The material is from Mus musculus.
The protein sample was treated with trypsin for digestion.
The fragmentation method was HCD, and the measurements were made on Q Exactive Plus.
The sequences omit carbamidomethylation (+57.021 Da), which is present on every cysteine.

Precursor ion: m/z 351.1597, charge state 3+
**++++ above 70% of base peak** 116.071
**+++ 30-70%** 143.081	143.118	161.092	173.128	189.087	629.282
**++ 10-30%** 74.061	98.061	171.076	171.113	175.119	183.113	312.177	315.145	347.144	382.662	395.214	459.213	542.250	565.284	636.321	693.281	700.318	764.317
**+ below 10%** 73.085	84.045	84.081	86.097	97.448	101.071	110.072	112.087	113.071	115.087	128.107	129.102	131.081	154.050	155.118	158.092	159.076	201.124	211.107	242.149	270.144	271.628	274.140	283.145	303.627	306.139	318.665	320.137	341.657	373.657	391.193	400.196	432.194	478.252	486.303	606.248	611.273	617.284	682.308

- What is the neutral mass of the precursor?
  Result 1050.457 Da; calc: (m/z − 1.00728) × 3.

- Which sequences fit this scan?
  STVASM(+15.99)M(+15.99)HR
Est. probability: 99%

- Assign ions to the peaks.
  175.119: y1, 312.177: y2, 459.213: y3, 606.248: y4, 303.627: y4^2, 693.281: y5, 347.144: y5^2, 764.317: y6, 382.662: y6^2, 432.194: y7^2, 189.087: b2, 158.092: y1-17, 395.214: y3-64, 542.250: y4-64, 271.628: y4-64^2, 629.282: y5-64, 315.145: y5-64^2, 700.318: y6-64, 373.657: y6-18^2, 400.196: y7-64^2, 171.076: b2-18, 270.144: b3-18, 161.092: a2, 74.061: immonium T, 110.072: immonium H, 112.087: immonium R-17

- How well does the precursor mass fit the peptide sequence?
  The mass error is -1.3 ppm, as the calculated m/z is 351.1602.